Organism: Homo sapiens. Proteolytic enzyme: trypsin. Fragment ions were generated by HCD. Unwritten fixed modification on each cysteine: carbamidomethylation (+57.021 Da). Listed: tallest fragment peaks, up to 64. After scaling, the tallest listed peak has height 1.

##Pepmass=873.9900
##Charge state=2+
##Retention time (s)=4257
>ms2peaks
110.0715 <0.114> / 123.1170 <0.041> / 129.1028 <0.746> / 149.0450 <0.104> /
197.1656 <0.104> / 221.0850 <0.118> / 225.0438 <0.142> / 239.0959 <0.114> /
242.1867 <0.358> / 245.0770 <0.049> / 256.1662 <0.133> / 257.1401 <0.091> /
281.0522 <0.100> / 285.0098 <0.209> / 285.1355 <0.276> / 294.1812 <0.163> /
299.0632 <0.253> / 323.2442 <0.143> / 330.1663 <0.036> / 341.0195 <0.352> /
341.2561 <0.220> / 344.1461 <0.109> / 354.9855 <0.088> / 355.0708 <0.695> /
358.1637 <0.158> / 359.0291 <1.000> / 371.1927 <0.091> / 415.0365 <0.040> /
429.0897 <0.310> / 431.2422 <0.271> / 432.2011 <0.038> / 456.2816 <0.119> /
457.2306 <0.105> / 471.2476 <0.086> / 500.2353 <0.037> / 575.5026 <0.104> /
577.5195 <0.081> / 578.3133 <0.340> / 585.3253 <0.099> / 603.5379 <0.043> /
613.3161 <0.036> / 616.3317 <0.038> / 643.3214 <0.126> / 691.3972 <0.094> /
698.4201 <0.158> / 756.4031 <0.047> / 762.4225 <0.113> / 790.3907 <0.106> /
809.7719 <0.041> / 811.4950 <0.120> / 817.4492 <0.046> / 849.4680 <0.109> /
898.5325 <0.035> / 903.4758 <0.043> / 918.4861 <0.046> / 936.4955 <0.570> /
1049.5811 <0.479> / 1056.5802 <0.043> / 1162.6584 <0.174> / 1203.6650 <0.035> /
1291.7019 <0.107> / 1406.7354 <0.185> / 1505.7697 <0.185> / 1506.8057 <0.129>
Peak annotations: 294.1812 is y(2)+, 431.2422 is y(3)+, 578.3133 is y(4)+, 691.3972 is y(5)+, 762.4225 is y(6)+, 849.4680 is y(7)+, 936.4955 is y(8)+, 1049.5811 is y(9)+, 1162.6584 is y(10)+, 1291.7019 is y(11)+, 1406.7354 is y(12)+, 817.4492 is y(14)++, 242.1867 is b(2)+, 341.2561 is b(3)+, 456.2816 is b(4)+, 585.3253 is b(5)+, 698.4201 is b(6)+, 811.4950 is b(7)+, 898.5325 is b(8)+, 1056.5802 is b(10)+, 129.1028 is y(1)-H2O+, 918.4861 is y(8)-H2O+, 323.2442 is b(3)-H2O+, 344.1461 is int. VDE, 358.1637 is int. DEL, 432.2011 is int. FHF, 457.2306 is int. VDEL, 471.2476 is int. DELI, 110.0715 is imm(H)
Call: LKVDELISSAIFHFK (fairly high, 90%)
Elemental formula: C83H131N19O22; Precursor error: -3.5 ppm; Intensity explained: 50%; Bonds covered: 13 of 14